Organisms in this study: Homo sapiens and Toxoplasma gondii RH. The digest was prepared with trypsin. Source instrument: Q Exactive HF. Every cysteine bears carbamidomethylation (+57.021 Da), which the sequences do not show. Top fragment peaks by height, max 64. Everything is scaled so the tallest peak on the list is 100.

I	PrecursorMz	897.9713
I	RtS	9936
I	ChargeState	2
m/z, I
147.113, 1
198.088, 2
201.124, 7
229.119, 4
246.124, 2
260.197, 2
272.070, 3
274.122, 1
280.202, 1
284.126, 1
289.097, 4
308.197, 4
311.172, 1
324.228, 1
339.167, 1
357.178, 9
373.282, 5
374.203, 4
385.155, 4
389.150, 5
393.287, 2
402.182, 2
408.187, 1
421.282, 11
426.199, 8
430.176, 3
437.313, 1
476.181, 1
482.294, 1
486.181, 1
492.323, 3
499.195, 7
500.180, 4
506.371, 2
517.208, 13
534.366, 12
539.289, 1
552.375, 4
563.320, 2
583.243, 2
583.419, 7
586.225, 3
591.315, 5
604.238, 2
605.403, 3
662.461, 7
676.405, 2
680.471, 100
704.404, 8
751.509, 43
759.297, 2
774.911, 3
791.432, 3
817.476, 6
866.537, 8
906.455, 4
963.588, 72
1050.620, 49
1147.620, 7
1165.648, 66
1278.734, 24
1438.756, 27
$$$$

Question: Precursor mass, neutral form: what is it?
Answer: 1793.928 Da, calculated as (m/z − 1.00728) × 2.

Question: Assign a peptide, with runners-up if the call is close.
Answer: DIQCLDSPDAPPILLK (99%)

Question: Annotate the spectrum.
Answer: 147.11 y1 | 260.20 y2 | 373.28 y3 | 583.42 y5 | 680.47 y6 | 751.51 y7 | 866.54 y8 | 963.59 y9 | 482.29 y9^2 | 1050.62 y10 | 1165.65 y11 | 1278.73 y12 | 1438.76 y13 | 229.12 b2 | 357.18 b3 | 517.21 b4 | 774.91 y14-H2O^2 | 339.17 b3-H2O | 499.20 b4-H2O | 500.18 b4-NH3 | 201.12 a2 | 274.12 int(CL) | 284.13 int(PDA) | 289.10 int(QC) | 308.20 int(PPI) | 324.23 int(PIL) | 389.15 int(CLD) | 402.18 int(IQC) | 421.28 int(PPIL) | 437.31 int(PILL) | 476.18 int(CLDS) | 534.37 int(PPILL) | 591.32 int(PDAPPI)

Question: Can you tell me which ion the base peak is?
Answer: m/z 680.471, ion y6, the last 6 residues (PPILLK), charge 1+.

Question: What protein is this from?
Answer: Glutamate/leucine/phenylalanine/valine dehydrogenase family protein (TGVEG_249390, A0A125YQU5, Toxoplasma gondii), residues 610 to 625; it is shared, with other genes numbering 1.

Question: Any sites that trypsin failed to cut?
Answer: No site was missed.